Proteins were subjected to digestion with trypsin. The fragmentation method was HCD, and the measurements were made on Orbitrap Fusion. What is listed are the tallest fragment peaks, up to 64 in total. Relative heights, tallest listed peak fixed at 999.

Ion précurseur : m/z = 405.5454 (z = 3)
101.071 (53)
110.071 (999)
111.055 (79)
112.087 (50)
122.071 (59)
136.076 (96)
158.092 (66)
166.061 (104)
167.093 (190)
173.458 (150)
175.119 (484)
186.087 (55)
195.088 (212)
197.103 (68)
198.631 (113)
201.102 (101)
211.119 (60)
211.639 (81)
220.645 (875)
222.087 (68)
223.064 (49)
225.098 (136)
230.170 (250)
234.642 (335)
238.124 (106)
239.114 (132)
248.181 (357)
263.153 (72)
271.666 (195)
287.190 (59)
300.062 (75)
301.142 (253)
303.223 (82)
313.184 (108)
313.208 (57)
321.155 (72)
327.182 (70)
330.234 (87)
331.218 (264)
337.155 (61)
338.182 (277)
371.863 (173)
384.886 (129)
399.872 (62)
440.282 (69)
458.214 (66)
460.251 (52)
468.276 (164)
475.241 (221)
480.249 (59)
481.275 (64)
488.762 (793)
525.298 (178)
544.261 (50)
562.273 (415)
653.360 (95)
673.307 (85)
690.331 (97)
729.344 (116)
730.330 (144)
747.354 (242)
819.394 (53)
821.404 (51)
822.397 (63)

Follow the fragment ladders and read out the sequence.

Precursor: m/z 405.5454; charge: 3+; neutral mass: 1213.614 Da.

The y series is read from the C-terminus and starts from water plus a proton (19.018):
y1 175.119: +156.101 = R
y2 338.182: +163.063 = Y
y3 475.241: +137.059 = H
y4 562.273: +87.032 = S
y5 690.331: +128.058 = Q
y6 747.354: +57.023 = G
Remainder from the last y ion to MH+: 467.27 = a gap that fits H + T, after taking off the terminal +229.16 (order open)

b series, reading in from the N-terminus, initial value a proton (1.007):
b1 331.218: +330.211 = T with the terminal +229.16
b2 468.276: +137.058 = H
b3 525.298: +57.022 = G
b4 653.360: +128.062 = Q

Peptide match [TMT6plex]-THGQSHYR; calc. mass 1213.616 Da.

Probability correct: 99%
Marked peaks: y1 = 175.12, y2 = 338.18, y3 = 475.24, y3^2 = 238.12, y4 = 562.27, y5 = 690.33, y6 = 747.35, b1 = 331.22, b2 = 468.28, b2^2 = 234.64, b3 = 525.30, b3^2 = 263.15, b4 = 653.36, b4^2 = 327.18, y1-NH3 = 158.09, y2-NH3 = 321.16, y3-NH3 = 458.21, y4-H2O = 544.26, y5-NH3 = 673.31, y5-NH3^2 = 337.16, y6-H2O = 729.34, y6-NH3 = 730.33, a1 = 303.22, a2 = 440.28, precursor-NH3^3 = 399.87, int(HG-CO) = 167.09, int(GQ) = 186.09, int(HG) = 195.09, int(SH-CO) = 197.10, int(SH) = 225.10, Q immonium = 101.07, H immonium = 110.07, R-NH3 immonium = 112.09, Y immonium = 136.08, cleaved tag = 230.17